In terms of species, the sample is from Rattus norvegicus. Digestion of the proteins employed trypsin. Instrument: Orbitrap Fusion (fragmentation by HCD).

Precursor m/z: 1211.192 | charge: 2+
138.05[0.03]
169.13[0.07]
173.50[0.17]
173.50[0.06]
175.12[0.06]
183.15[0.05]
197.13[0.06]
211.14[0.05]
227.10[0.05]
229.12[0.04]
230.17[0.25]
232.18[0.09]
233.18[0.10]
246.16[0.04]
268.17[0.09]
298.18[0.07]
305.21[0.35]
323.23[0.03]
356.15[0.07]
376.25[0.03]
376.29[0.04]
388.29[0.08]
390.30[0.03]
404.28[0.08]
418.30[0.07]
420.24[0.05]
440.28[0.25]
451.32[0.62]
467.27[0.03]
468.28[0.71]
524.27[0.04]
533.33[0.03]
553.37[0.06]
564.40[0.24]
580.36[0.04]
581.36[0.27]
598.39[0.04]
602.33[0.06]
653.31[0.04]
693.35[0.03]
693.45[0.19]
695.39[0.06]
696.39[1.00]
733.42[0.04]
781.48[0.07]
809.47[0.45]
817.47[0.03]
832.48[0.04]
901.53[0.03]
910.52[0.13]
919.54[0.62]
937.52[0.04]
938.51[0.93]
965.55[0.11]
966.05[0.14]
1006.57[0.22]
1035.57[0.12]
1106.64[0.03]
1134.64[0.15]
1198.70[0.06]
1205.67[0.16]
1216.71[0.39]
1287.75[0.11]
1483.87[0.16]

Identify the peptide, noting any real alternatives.
[TMTpro]-YIDLEPVAPLSPEELK[TMTpro]
Assignment confidence: very high, 99%
Alternatives: -

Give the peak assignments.
696.39 b3
938.51 b5
468.28 b1
451.32 y1
919.54 y5
809.47 b4
1216.71 y8
305.21 intact tag
581.36 b2
440.28 a1
564.40 y2
1006.57 y6
693.45 y3
1205.67 b8
1483.87 y11
1134.64 b7
910.52 a5
1035.57 b6
1287.75 y9
268.17 internal PVA
298.18 internal PLS
356.15 internal PEE
781.48 a4
169.13 internal PV-CO
197.13 internal PV
1198.70 y8-H2O
553.37 a2
183.15 internal PL-CO
227.10 internal EP
211.14 internal PL
229.12 internal ID
653.31 internal PLSPEE
524.27 internal PLSPE
1106.64 a7
901.53 y5-H2O